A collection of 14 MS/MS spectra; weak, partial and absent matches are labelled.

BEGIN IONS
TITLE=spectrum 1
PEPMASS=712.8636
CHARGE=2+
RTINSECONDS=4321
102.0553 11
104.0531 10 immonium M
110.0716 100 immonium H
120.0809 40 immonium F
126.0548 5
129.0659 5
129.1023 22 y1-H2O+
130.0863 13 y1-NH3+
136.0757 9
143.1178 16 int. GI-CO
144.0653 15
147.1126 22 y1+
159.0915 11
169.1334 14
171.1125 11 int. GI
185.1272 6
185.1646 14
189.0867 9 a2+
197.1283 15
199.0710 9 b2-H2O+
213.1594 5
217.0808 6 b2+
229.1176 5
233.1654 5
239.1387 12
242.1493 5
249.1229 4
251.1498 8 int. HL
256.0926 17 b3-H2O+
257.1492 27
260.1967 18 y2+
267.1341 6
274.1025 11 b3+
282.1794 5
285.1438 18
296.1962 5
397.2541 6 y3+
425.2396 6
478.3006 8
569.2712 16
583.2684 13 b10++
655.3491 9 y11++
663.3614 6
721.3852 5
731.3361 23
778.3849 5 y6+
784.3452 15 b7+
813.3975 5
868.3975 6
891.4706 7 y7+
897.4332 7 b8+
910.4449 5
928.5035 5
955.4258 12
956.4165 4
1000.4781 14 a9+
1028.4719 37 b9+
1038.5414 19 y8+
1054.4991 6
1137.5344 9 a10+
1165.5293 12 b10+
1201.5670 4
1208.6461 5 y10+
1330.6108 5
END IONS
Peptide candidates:
1) DTGIFLDLMHLK with a sodium ion in place of a proton (+21.982 Da) (unlocalised) - good, 90%

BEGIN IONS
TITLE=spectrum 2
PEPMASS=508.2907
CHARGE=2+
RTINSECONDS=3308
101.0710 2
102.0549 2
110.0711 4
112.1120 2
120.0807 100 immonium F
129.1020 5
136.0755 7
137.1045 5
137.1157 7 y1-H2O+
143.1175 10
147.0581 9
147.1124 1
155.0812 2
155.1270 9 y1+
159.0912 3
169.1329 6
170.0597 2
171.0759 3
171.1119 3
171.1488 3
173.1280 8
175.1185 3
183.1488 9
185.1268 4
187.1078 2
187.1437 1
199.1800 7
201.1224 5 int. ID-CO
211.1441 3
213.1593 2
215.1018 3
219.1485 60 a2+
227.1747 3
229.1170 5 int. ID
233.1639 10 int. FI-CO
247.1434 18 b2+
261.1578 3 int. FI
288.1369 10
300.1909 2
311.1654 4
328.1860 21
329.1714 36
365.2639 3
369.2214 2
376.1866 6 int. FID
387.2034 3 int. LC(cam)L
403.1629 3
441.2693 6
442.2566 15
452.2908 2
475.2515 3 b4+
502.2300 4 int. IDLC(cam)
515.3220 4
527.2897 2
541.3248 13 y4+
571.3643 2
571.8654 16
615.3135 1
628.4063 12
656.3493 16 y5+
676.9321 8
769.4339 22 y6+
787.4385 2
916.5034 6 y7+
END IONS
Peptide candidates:
1) VFIDLC(cam)LK(+8) - tentative, 50%
2) VFIDIC(cam)LK(+8) - tentative, 50%

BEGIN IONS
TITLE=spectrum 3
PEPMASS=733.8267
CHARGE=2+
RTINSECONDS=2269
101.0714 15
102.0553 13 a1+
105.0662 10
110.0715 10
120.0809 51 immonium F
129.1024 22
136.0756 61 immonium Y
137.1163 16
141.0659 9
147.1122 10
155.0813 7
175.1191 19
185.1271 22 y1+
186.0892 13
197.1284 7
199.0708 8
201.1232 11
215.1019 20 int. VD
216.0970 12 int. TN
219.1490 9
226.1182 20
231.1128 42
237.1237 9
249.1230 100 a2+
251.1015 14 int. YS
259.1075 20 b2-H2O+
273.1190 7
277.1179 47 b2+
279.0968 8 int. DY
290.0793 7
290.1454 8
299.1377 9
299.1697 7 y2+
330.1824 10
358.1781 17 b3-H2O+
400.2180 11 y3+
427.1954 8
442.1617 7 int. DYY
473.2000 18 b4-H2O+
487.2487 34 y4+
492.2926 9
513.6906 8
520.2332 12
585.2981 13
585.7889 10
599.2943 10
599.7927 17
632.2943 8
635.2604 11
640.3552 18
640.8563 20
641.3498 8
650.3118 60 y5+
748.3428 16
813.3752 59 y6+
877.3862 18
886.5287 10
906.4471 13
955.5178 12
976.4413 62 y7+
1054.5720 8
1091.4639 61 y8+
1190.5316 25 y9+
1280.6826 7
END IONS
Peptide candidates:
1) EFVDYYYSTNR(+10) - firm, 99%
Chemical formula: C61[13C]6H89N11[15N]4O22

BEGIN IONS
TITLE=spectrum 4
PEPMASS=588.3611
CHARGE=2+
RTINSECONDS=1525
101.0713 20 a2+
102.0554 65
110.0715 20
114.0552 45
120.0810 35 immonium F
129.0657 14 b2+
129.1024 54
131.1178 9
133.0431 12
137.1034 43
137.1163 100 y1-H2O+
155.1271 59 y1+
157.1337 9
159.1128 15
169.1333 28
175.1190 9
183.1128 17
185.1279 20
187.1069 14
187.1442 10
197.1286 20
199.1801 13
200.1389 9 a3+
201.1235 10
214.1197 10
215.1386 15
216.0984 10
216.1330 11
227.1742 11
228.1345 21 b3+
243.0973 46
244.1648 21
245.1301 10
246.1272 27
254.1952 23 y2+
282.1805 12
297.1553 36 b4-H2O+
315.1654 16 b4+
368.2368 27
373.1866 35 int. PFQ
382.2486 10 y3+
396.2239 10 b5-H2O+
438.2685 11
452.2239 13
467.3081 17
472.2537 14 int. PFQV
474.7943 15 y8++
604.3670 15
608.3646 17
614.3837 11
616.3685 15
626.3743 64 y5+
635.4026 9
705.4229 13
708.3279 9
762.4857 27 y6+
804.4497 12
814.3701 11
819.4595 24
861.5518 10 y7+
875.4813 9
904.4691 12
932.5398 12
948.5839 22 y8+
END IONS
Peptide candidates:
1) AGVSVK(+8)PFQVK(+8) - firm, 99%
Chemical formula: C42[13C]12H90N10[15N]4O14

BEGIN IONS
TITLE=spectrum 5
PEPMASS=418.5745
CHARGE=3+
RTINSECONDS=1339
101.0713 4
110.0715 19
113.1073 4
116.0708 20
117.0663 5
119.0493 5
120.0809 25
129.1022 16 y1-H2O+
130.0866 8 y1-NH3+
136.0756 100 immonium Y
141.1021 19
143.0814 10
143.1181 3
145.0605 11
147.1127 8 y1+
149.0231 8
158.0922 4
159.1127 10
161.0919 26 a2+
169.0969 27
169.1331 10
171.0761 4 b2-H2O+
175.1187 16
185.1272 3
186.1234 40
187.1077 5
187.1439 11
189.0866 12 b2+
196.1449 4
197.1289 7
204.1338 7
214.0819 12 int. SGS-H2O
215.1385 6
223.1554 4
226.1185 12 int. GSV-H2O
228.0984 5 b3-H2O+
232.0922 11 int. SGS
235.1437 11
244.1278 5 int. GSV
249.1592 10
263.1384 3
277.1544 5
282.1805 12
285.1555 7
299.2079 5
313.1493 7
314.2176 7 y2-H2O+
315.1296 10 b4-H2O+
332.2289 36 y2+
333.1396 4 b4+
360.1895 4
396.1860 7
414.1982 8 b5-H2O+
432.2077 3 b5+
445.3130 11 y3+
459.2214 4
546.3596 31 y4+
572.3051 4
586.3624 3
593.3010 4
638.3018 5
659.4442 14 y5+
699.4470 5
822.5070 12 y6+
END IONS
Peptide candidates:
1) TSGSVYITLK(cam)K - fair, 65%
2) TSGSVYITLKK(cam) - speculative, 10%

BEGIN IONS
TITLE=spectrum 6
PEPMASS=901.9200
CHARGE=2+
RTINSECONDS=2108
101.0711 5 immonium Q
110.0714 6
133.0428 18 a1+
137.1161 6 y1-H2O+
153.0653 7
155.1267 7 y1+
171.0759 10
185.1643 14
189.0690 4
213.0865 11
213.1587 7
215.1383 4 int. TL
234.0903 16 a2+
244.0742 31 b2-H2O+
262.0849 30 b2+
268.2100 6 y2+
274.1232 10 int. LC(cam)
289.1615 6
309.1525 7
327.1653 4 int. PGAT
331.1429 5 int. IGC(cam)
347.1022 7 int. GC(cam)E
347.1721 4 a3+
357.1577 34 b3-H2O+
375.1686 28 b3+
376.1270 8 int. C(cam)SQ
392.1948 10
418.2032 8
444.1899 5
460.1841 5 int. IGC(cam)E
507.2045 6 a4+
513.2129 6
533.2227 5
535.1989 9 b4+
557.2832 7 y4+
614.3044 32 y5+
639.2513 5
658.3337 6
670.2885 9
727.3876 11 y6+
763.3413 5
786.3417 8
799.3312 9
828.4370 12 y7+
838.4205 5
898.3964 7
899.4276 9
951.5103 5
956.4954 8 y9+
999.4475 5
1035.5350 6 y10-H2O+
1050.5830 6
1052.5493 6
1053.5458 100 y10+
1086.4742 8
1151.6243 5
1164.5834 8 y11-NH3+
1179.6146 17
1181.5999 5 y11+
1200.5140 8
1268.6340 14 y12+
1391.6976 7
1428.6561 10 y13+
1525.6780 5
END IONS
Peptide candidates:
1) C(cam)TLC(cam)SQPGATIGC(cam)EIK(+8) - firm, 99%
Chemical formula: C66[13C]6H123N19[15N]2O26S3

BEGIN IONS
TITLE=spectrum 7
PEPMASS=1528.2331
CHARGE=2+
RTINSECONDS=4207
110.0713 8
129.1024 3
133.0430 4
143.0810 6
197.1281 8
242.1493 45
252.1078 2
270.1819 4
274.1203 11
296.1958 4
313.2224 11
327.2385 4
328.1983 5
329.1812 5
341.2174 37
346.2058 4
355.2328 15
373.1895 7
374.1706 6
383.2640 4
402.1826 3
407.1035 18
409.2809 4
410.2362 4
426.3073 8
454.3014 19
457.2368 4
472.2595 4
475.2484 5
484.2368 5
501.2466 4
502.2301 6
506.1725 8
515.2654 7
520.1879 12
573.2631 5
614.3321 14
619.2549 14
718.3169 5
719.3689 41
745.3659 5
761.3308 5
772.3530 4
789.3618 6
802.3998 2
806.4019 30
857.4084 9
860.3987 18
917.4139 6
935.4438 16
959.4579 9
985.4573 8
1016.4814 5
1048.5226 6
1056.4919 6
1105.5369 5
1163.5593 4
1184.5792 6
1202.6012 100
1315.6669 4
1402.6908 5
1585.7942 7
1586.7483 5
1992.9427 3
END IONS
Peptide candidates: none found

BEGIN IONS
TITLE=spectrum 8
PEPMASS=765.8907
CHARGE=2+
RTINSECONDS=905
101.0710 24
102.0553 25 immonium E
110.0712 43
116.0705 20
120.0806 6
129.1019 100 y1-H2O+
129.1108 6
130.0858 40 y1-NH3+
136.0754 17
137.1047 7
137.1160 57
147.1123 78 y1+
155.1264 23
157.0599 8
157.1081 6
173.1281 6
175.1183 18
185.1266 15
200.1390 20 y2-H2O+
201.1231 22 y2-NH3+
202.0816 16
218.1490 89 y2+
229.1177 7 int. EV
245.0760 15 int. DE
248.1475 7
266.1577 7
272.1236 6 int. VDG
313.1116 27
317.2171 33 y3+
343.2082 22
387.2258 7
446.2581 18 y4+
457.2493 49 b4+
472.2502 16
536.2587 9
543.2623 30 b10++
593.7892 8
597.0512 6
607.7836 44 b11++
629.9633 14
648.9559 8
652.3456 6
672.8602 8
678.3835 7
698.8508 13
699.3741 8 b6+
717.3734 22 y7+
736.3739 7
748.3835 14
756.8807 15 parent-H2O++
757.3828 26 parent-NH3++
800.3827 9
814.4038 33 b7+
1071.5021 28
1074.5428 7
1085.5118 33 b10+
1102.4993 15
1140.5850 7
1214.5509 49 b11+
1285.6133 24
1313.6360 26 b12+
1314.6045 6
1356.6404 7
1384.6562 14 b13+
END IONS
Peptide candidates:
1) RKGDE(me)VDGVDEVAK - good, 85%
Chemical formula: C63H107N19O25

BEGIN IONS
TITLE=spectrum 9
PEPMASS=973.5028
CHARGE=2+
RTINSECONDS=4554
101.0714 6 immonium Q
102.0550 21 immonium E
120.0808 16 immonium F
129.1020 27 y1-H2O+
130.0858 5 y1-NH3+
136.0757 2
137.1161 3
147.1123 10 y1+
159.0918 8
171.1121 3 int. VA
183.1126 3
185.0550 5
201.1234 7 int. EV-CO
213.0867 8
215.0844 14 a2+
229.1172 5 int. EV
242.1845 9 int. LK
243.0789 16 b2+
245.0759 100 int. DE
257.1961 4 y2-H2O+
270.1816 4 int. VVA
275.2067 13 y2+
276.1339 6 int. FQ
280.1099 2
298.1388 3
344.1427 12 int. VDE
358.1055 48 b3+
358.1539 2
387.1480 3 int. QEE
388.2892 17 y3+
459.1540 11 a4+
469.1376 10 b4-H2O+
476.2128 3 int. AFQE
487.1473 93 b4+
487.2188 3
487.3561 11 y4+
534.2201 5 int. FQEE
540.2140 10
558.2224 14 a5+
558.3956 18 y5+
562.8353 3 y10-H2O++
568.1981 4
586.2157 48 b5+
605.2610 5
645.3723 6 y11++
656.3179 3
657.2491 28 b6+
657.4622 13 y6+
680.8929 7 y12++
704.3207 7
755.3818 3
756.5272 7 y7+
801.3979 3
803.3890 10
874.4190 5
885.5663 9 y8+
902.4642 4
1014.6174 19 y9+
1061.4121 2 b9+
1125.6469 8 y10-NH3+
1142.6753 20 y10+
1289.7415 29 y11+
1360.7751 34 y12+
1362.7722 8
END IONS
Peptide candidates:
1) C(pyrocam)VDEVAFQEEVVAVLKK - fair, 75%

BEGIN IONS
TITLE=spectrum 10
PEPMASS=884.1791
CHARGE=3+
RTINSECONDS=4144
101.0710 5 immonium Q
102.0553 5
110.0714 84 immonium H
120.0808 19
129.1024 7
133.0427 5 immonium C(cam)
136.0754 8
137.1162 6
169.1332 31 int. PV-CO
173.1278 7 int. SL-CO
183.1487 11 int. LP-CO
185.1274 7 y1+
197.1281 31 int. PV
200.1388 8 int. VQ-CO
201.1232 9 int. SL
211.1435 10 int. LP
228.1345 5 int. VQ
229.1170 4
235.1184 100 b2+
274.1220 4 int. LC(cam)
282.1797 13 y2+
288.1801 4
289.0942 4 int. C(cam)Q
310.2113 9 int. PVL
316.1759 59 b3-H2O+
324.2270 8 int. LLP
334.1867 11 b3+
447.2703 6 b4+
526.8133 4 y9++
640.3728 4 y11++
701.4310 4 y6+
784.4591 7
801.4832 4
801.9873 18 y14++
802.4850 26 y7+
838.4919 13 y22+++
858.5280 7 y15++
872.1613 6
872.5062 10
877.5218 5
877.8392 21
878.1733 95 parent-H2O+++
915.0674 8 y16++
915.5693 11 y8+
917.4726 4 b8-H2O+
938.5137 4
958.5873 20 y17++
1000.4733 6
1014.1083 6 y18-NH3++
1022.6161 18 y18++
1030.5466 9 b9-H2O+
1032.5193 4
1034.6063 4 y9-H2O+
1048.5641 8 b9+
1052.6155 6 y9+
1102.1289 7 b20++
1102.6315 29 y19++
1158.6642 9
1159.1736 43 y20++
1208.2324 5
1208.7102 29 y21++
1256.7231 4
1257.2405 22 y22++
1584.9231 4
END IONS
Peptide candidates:
1) HPVLC(cam)QSLLPILVQHITGPVR(+10)PR(+10) - firm, 99%
Chemical formula: C107[13C]12H200N28[15N]8O29S

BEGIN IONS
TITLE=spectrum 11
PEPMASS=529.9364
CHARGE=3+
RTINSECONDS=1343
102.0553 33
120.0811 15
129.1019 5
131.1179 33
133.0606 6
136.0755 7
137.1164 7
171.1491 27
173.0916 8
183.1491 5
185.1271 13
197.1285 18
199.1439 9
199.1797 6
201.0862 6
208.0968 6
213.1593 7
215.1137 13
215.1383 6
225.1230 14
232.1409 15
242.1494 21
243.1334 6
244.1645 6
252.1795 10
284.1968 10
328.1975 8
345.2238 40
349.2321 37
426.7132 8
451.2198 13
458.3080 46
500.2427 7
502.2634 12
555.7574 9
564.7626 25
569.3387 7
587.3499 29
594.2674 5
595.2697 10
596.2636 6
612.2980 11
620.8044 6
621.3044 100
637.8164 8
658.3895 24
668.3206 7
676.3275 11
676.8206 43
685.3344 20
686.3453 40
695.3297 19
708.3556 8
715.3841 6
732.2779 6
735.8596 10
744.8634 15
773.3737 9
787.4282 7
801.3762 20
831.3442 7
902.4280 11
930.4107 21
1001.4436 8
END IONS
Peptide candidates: unassigned

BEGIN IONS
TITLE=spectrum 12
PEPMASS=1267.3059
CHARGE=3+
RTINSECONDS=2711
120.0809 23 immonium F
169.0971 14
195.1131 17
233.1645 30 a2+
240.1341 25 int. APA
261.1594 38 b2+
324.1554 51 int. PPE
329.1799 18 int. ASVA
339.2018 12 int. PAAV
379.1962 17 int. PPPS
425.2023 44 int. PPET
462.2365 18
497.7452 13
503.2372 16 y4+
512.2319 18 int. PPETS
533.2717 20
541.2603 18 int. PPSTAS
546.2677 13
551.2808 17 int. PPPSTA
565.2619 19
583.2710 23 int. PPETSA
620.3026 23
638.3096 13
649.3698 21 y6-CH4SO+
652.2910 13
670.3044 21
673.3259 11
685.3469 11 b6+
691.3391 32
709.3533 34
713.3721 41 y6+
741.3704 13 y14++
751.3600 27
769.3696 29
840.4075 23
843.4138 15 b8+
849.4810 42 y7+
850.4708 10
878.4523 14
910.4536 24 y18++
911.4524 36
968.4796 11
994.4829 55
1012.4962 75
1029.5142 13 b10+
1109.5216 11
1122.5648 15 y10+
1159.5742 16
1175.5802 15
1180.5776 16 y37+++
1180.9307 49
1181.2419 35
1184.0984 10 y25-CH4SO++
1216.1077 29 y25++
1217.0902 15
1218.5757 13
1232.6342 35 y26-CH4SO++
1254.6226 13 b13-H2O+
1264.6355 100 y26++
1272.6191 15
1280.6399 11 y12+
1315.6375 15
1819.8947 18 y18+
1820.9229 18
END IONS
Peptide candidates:
1) IFPPETSASVAATPPPSTASAPAAVNSSASADK(+8)PLSNM(ox)K(+8) - good, 90%
Chemical formula: C151[13C]12H263N39[15N]4O58S

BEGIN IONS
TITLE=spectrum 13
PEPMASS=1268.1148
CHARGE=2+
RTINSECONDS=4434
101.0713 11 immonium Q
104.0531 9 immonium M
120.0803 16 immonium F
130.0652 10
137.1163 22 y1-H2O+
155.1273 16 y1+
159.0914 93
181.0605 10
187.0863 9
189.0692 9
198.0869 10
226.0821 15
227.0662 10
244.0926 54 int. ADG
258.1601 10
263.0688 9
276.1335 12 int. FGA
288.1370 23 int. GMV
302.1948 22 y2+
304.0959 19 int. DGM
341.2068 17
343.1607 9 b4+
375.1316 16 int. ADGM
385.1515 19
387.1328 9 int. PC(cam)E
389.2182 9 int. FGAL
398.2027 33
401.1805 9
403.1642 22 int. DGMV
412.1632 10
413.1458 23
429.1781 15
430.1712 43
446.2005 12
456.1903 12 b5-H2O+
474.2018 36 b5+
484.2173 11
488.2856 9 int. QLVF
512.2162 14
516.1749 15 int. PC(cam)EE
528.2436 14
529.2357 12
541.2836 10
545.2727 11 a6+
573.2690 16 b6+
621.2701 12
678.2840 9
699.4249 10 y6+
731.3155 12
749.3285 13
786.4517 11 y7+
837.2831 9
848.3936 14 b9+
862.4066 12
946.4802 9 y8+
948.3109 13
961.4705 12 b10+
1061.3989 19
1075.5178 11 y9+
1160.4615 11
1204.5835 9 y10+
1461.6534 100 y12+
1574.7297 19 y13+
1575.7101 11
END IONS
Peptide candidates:
1) VADGMVFGALLPC(cam)EEC(cam)SGQLVFK(+8) - firm, 99%
Chemical formula: C105[13C]6H175N25[15N]2O34S3

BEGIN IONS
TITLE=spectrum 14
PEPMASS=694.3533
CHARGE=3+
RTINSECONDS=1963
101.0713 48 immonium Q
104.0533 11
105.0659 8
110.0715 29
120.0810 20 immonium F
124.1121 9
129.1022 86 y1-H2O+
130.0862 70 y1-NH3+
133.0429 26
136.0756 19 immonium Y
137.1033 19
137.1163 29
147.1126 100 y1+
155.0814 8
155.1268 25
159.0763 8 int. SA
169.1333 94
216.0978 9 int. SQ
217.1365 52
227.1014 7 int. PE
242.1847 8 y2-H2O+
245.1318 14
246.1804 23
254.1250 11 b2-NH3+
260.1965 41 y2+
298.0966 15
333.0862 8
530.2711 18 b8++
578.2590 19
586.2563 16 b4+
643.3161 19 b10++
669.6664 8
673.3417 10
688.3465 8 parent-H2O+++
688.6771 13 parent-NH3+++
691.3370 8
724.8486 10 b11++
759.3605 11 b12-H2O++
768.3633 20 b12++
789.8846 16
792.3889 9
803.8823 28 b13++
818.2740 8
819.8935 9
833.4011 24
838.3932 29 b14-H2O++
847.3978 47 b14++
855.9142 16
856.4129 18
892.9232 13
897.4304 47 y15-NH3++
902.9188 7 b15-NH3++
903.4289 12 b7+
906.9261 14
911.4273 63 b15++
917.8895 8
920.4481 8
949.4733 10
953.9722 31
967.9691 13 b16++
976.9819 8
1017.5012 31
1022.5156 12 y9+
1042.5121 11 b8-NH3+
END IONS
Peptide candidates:
1) NRE(cam)ELGFRPEYSASQLK - speculative, 35%
2) NREE(cam)LGFRPEYSASQLK - speculative, 35%

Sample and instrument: The origin of the sample is Homo sapiens. The sample: strain: HEK293T; material: nuclear extract pull-down; extract: mononucleosome pull-down, in-gel digest; bait: H2AK119ub1 mononucleosome and unmodified H2A mononucleosome mixed. Proteolysis: trypsin. Mass spectrometer Q Exactive, fragmentation HCD.